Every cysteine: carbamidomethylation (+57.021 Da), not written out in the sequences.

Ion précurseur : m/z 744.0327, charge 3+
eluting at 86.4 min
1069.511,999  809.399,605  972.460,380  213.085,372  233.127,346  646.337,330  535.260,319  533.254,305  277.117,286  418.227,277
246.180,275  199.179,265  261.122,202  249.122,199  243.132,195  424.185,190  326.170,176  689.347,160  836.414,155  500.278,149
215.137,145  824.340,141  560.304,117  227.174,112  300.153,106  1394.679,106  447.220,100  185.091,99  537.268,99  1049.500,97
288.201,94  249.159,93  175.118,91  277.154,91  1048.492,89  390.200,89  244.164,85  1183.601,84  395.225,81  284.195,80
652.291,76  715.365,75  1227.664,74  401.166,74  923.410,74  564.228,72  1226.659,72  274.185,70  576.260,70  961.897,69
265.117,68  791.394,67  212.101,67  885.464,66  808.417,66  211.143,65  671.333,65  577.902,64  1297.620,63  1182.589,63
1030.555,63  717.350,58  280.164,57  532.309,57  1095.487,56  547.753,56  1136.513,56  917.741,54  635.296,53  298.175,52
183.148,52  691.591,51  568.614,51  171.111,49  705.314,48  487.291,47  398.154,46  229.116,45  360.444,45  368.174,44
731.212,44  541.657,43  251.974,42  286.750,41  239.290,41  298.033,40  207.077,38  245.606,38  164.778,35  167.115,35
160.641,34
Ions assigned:
171.111 → int LG
183.148 → int LP-CO
185.091 → int PN[Deamidated]-CO
211.143 → int LP
213.085 → int PN[Deamidated]
215.137 → int EL-CO
229.116 → int N[Deamidated]L
233.127 → int PY-CO
243.132 → int EL
246.180 → y2
249.122 → a2
249.159 → int YI-CO
261.122 → int PY
277.117 → b2
277.154 → int YI
284.195 → int LGL
300.153 → int ELG
326.170 → int PN[Deamidated]L
390.200 → b3
401.166 → int IDGD
418.227 → y4
424.185 → int PYY
447.220 → b4
532.309 → a5
533.254 → y5
535.260 → y9 2+
537.268 → int LPYY
560.304 → b5
646.337 → y6
652.291 → int PYYID
671.333 → b6-H2O
689.347 → b6
791.394 → y7-H2O
808.417 → a7
809.399 → y7
836.414 → b7
972.460 → y8
1048.492 → b9
1049.500 → b9 13C
1069.511 → y9
1182.589 → y10
1183.601 → y10 13C
1297.620 → y11
1394.679 → y12
What it could be:
1. FELGLEFPN[Deamidated]LPYYIDGDVK | 99%
Modifications: deamidation on N9
Chemical formula: C107H152N20O32
Intensity explained: 72%
Source protein: Glutathione S-transferase class-mu 26 kDa isozyme (P08515)
Residues: 46-64
Organism: Schistosoma japonicum
Neutral mass: 2229.076 Da

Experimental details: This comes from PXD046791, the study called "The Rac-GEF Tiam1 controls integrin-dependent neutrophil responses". The origin of the sample is Mus musculus. Sample details: material: neutrophils; treatment: fMLP; bait GST-Rac1-G15A; extract: GST-Rac1-G15A pull-down, high-pH reversed-phase fractions. Digest: trypsin. Recorded with HCD fragmentation (instrument: Orbitrap Fusion Lumos).